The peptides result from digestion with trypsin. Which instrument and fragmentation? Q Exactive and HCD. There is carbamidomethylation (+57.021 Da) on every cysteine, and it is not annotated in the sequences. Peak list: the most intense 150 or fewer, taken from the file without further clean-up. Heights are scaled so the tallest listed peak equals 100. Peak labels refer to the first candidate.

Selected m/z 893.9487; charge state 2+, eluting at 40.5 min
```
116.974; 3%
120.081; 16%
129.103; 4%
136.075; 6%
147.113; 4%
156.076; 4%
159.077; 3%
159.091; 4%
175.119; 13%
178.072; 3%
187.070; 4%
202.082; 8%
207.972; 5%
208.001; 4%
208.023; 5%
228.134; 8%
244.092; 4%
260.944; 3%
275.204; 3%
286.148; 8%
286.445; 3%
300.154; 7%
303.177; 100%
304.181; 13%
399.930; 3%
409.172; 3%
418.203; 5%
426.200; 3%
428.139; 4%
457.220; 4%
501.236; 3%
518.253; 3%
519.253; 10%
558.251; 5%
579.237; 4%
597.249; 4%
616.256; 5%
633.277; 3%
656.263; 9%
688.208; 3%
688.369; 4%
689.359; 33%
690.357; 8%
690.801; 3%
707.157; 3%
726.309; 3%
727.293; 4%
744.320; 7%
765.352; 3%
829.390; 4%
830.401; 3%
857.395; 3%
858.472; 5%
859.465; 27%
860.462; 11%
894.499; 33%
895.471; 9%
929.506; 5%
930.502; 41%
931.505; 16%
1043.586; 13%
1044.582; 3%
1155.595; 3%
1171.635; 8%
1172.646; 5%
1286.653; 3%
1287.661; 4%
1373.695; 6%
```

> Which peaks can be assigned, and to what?
a2 159.08
y1 175.12
b2 187.07
int NS 202.08
int IN 228.13
int DQ 244.09
y2-NH3 286.15
b3 300.15
y2 303.18
y2 M+1 304.18
y3 418.20
b5 501.24
y4 519.25
b6 616.26
y6 689.36
y6 M+1 690.36
b7-H2O 726.31
b7-NH3 727.29
b7 744.32
b8 857.40
y8 859.47
y8 M+1 860.46
y9 930.50
y9 M+1 931.51
y10 1043.59
y10 M+1 1044.58
y11 1171.64
y11 M+1 1172.65
y12 1286.65
y12 M+1 1287.66
y13 1373.70

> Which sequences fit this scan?
ADINSDQIAGIGITN[Deamidated]QR
Probability: 99%